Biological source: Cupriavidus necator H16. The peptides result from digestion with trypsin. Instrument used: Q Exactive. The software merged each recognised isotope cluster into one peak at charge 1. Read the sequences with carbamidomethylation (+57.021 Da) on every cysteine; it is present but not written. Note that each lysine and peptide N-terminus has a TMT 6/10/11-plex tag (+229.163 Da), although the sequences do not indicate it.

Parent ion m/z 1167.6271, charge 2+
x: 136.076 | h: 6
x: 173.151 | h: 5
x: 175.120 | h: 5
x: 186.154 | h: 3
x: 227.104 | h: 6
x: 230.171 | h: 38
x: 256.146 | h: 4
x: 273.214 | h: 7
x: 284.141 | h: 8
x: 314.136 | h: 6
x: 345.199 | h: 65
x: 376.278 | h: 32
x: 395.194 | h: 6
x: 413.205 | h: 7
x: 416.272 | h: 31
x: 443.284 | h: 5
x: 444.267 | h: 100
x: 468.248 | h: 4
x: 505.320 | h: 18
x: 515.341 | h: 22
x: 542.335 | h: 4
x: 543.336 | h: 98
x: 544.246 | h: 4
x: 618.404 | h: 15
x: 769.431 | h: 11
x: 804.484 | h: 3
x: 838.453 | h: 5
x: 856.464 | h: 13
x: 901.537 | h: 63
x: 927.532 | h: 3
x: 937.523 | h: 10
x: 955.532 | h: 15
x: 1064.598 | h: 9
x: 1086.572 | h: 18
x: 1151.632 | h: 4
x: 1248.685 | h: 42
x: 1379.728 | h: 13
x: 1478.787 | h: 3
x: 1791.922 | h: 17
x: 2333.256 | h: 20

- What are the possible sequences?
  DVVPESVMPSYPWLEK
ID confidence: 0.99

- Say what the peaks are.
  376.278 is y1, 505.320 is y2, 618.404 is y3, 804.484 is y4, 901.537 is y5, 1064.598 is y6, 1151.632 is y7, 1248.685 is y8, 1379.728 is y9, 1478.787 is y10, 1791.922 is y13, 345.199 is b1, 444.267 is b2, 543.336 is b3, 769.431 is b5, 856.464 is b6, 955.532 is b7, 1086.572 is b8, 838.453 is b6-H2O, 937.523 is b7-H2O, 416.272 is a2, 515.341 is a3, 927.532 is a7, 227.104 is int. PE, 256.146 is int. PW-CO, 284.141 is int. PW, 314.136 is int. PES, 413.205 is int. VPES, 544.246 is int. PESVM, 136.076 is imm Y, 230.171 is cleaved tag

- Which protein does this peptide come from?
  Cbb3-type cytochrome oxidase, monoheme subunit II (ccoO, Q0K9A7), residues 136 to 151.

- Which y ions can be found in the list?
  y1, y2, y3, y4, y5, y6, y7, y8, y9, y10 and y13.

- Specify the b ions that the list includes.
  b1, b2, b3, b5, b6, b7 and b8.

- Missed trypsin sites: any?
  Missed cleavages: none.